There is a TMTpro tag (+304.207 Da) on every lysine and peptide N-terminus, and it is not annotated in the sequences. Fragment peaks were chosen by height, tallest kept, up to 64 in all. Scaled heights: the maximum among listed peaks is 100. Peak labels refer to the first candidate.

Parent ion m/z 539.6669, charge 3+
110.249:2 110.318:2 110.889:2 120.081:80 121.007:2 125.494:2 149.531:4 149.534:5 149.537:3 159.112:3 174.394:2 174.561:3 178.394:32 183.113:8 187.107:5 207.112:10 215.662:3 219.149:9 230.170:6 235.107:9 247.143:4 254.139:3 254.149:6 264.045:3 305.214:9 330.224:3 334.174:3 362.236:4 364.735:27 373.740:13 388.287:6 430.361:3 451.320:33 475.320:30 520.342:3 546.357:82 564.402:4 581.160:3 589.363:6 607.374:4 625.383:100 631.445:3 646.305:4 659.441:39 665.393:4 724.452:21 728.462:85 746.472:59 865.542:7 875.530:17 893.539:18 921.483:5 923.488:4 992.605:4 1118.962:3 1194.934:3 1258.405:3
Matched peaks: 451.32 (y1), 625.38 (y3), 724.45 (y4), 362.24 (b1), 475.32 (b2), 546.36 (b3), 659.44 (b4), 746.47 (b5), 893.54 (b6), 992.61 (b7), 520.34 (y2-H2O), 607.37 (y3-H2O), 728.46 (b5-H2O), 875.53 (b6-H2O), 631.45 (a4), 865.54 (a6), 159.11 (internal-VS-CO), 187.11 (internal-VS), 207.11 (internal-SF-CO), 219.15 (internal-FV-CO), 235.11 (internal-SF), 247.14 (internal-FV), 334.17 (internal-SFV), 120.08 (immonium F), 305.21 (tag ion)
Candidate sequences:
* GLAISFVSSK (prob. 99%)
Modifications: only the fixed ones
Elemental formula: C62[13C]14H127N13[15N]4O20
Bonds covered: 8 of 9
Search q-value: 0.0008
Source protein: ATP-dependent RNA helicase SUB2 (SUB2, Q07478)
Position in protein: 404-413
Organism: Saccharomyces cerevisiae
Precursor neutral mass: 1615.979 Da

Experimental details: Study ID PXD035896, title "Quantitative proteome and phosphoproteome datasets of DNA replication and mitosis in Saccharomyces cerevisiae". The analysed material came from Saccharomyces cerevisiae. Experimental condition: strain: W303; material: cells; genotype: wild type; medium: YEPD (yeast extract, peptone, glucose); method: TMT isobaric labelling. Proteolysis was carried out with trypsin. Fragmentation technique: HCD.